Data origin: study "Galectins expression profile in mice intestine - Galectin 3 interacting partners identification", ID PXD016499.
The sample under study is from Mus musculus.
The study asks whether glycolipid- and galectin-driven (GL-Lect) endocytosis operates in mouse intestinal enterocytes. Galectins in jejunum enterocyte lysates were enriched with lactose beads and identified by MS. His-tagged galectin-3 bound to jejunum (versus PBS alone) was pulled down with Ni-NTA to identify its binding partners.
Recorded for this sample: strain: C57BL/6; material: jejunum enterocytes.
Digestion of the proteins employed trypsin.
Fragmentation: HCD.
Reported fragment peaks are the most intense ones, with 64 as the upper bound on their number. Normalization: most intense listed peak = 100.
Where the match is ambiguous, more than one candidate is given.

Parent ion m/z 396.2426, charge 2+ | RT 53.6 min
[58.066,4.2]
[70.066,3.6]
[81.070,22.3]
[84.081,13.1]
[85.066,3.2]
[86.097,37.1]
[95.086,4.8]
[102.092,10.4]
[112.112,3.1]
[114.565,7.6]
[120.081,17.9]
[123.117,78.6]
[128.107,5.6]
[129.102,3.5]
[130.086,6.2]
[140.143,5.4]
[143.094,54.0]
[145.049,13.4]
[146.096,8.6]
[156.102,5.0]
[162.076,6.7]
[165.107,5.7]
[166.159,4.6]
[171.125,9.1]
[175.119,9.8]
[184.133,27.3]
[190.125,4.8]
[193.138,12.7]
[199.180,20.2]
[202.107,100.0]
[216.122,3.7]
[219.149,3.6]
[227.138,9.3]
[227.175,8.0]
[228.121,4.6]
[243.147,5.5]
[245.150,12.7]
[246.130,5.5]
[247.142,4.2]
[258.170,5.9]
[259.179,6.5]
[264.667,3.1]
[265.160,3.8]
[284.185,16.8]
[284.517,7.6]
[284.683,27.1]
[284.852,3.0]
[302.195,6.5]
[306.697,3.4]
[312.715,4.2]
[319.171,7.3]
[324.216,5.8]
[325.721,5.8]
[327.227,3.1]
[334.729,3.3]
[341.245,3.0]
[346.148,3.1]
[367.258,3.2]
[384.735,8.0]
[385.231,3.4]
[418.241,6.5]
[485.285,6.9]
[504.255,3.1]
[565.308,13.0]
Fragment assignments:
86.097  imm(L/I)
120.081  imm(F)
175.119  y1
199.180  a2
227.175  b2
319.171  y3
418.241  y4
565.308  y5
Top hit: LLFVGSR (confidence 0.95)
Modified residues: none; Molecular formula: C37H62N10O9; Protein match: Y+L amino acid transporter 1 (Slc7a7, Q9Z1K8); Residues: 335-341; Neutral mass: 790.471 Da